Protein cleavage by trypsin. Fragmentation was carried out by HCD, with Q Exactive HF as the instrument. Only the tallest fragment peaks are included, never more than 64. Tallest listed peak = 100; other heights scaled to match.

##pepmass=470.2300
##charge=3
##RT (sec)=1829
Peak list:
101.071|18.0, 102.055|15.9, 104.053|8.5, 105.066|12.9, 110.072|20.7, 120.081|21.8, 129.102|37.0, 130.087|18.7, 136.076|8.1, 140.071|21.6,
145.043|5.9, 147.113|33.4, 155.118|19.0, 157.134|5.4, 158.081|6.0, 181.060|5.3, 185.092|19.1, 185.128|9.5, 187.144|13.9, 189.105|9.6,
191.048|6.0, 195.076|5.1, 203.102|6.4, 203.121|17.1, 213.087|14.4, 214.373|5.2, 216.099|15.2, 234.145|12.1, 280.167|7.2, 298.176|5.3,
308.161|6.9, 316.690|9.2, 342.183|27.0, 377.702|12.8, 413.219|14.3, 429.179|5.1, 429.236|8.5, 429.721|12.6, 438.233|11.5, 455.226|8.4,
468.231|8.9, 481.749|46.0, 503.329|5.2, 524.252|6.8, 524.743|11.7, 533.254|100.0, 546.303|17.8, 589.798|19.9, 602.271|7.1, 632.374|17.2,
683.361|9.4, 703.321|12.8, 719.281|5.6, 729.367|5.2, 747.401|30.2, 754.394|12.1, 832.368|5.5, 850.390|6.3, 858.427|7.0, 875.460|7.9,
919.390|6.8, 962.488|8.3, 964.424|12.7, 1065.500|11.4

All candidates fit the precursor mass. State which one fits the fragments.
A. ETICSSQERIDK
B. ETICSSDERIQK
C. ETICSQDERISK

ETICSQDERISK, labeled C. A count of matched b and y ions gives 8 for A, 8 for B and 13 for C.

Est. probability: 0.99
Identified fragments: {"101.071": "Q immonium", "102.055": "a1", "129.102": "y1-H2O", "130.087": "y1-NH3", "147.113": "y1", "191.048": "int CS", "203.102": "a2", "213.087": "b2-H2O", "216.099": "int SQ", "234.145": "y2", "316.690": "y5²⁺", "429.179": "b4-H2O", "429.721": "y7-NH3²⁺", "438.233": "y7²⁺", "481.749": "y8²⁺", "503.329": "y4", "524.252": "y9-H2O²⁺", "524.743": "y9-NH3²⁺", "533.254": "y9²⁺", "589.798": "y10²⁺", "632.374": "y5", "747.401": "y6", "858.427": "y7-NH3", "875.460": "y7", "962.488": "y8", "1065.500": "y9"}